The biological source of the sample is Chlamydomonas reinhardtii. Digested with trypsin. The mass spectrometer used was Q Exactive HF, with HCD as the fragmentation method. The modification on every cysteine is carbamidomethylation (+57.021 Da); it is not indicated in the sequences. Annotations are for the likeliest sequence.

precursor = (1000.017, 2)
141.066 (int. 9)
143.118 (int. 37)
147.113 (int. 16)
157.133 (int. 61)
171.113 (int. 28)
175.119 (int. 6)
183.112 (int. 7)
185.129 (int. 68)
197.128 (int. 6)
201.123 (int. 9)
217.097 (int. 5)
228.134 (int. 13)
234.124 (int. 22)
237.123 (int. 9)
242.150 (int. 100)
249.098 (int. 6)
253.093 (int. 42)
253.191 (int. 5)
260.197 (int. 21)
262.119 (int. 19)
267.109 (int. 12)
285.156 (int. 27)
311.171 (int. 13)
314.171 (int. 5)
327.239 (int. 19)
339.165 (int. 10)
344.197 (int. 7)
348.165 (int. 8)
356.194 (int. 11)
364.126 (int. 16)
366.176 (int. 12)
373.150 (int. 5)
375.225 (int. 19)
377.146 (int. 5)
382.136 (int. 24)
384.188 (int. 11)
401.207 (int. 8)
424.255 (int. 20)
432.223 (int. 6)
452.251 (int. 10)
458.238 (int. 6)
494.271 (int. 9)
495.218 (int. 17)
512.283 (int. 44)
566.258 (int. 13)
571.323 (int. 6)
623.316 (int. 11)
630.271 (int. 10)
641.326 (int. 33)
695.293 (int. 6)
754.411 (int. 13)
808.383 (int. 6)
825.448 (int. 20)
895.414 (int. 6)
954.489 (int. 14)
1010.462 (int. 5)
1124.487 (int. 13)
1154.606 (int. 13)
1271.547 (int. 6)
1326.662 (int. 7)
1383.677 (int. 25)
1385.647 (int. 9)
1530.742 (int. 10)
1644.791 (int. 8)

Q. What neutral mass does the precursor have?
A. The value is 1998.019 Da, the product of (m/z − 1.00728) and 2.

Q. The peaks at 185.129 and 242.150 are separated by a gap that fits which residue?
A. With a residue mass of 57.021, glycine (G) matches the gap of 57.021.

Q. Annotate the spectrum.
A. 143.118: int. LG-CO, 147.113: y1, 157.133: a2, 171.113: int. LG, 183.112: int. SL-H2O, 185.129: b2, 201.123: int. SL, 228.134: int. LN, 234.124: int. NF-CO, 242.150: b3, 249.098: int. EH-H2O, 253.093: int. HD, 260.197: y2, 262.119: int. NF, 267.109: int. EH, 285.156: int. GLN, 314.171: int. LEA, 364.126: int. EHD-H2O, 366.176: int. HDL, 375.225: y3, 377.146: int. FGGD, 382.136: int. EHD, 432.223: int. GLNF, 452.251: b5-NH3, 494.271: y4-H2O, 495.218: int. IEHD, 512.283: y4, 623.316: y5-H2O, 641.326: y5, 754.411: y6, 825.448: y7, 954.489: y8, 1154.606: y10, 1326.662: y12, 1383.677: y13, 1530.742: y14, 1644.791: y15

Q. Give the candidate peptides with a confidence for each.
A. {"ALGLNFGGDSLEAIEHDLK": "99%"}

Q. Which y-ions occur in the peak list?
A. y1, y2, y3, y4, y5, y6, y7, y8, y10, y12, y13, y14 and y15.

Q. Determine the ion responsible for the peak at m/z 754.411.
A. m/z 754.411 is due to y6, that is, the last 6 residues (IEHDLK), charge 1+.

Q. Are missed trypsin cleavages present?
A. Zero.